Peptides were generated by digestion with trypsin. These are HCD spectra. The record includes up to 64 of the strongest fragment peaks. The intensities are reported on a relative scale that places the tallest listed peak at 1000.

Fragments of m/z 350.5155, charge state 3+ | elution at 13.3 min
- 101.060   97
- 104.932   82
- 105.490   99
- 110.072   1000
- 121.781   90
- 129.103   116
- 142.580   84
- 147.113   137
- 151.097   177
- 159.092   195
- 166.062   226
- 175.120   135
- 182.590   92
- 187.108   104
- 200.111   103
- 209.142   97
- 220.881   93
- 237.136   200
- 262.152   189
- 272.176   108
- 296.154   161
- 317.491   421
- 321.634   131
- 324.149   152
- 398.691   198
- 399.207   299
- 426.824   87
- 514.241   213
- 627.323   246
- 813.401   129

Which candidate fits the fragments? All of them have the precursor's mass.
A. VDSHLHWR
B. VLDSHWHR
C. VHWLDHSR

Candidate C. A count of matched b and y ions gives 1 for A, 1 for B and 8 for C.

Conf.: 0.99
Identified fragments:
110.072 → H immonium
159.092 → W immonium
175.120 → y1
200.111 → y3²⁺
209.142 → a2
237.136 → b2
262.152 → y2
296.154 → internal HW-CO
317.491 → y7³⁺
324.149 → internal HW
398.691 → y6-NH3²⁺
399.207 → y3
514.241 → y4
627.323 → y5
813.401 → y6